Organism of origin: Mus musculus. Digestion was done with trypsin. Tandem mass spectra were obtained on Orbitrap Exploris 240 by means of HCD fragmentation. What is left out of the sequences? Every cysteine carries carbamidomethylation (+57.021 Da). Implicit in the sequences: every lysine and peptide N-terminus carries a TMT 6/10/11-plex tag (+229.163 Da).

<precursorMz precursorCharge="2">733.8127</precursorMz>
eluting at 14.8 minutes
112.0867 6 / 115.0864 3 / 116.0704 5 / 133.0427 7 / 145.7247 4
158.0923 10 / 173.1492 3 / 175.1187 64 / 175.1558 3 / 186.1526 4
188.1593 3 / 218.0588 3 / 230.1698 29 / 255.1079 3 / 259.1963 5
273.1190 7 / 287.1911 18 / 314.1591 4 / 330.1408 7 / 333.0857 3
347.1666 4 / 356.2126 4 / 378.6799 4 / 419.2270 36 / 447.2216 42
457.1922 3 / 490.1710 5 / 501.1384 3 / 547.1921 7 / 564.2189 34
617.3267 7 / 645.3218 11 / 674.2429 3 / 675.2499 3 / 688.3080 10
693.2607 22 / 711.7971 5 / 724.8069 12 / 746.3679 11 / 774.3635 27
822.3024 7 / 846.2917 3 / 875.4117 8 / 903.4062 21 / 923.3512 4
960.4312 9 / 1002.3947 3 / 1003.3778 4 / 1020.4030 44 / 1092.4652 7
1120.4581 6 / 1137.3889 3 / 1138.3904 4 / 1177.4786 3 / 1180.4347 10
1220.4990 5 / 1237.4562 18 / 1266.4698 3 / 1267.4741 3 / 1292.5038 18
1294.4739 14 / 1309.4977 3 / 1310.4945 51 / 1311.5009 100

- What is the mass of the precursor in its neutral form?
  1465.611 Da; that is (m/z − 1.00728) times 2.

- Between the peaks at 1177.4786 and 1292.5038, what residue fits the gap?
  The distance between the peaks is 115.0252, which fits the residue mass of aspartate (D), 115.0269.

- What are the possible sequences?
  GCPTEEGCGDR (confidence 0.99)

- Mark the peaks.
  175.12,y1
347.17,y3
564.22,y5
693.26,y6
822.30,y7
923.35,y8
1020.40,y9
1180.43,y10
287.19,b1
447.22,b2
645.32,b4
774.36,b5
903.41,b6
960.43,b7
1120.46,b8
1177.48,b9
1292.50,b10
158.09,y1-NH3
273.12,y2-NH3
330.14,y3-NH3
490.17,y4-NH3
547.19,y5-NH3
675.25,y6-H2O
1002.39,y9-H2O
1003.38,y9-NH3
259.20,a1
419.23,a2
617.33,a4
746.37,a5
875.41,a6
1092.47,a8
724.81,p-H2O^2+
218.06,GC internal
333.09,CGD internal
457.19,PTEE internal
674.24,PTEEGC internal
112.09,imm R-NH3
133.04,imm C(cam)
230.17,cleaved tag

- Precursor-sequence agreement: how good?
  The calculated m/z equals 733.8137; accordingly, the error equals -1.4 ppm.

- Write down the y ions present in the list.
  y1, y3, y5, y6, y7, y8, y9 and y10.

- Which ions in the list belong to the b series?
  b1, b2, b4, b5, b6, b7, b8, b9 and b10.

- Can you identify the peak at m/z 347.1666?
  The peak at m/z 347.1666 comes from y3, that is, the last 3 residues (GDR), charge 1+.